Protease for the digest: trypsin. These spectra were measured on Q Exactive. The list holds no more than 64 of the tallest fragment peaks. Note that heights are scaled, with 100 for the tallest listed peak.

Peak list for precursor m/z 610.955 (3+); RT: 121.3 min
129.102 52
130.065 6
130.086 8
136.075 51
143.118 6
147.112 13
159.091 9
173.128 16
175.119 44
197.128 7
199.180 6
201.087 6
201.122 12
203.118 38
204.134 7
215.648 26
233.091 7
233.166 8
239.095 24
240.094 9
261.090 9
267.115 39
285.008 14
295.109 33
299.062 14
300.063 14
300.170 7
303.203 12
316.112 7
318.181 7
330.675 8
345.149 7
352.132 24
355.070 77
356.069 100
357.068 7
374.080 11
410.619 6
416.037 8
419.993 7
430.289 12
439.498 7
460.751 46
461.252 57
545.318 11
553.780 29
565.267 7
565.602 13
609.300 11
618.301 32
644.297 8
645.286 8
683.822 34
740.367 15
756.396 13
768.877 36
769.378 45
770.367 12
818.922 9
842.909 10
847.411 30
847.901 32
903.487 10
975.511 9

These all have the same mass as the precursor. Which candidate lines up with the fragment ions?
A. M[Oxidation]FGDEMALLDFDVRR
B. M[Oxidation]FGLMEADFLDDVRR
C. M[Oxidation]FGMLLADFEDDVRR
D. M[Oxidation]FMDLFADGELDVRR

B; M[Oxidation]FGLMEADFLDDVRR. b and y ions matched to peaks: 9 for A, 13 for B, 10 for C and 6 for D.

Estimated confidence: 0.99
Ion assignments: 175.119 -> y1+; 430.289 -> y3+; 215.648 -> y3++; 545.318 -> y4+; 330.675 -> y5++; 460.751 -> y7++; 553.780 -> y9++; 618.301 -> y10++; 683.822 -> y11++; 740.367 -> y12++; 768.877 -> y13++; 295.109 -> b2+; 352.132 -> b3+; 756.396 -> y6-NH3+; 609.300 -> y10-H2O++; 267.115 -> a2+; 316.112 -> int. EAD; 318.181 -> int. FGL; 769.378 -> y13++ isotope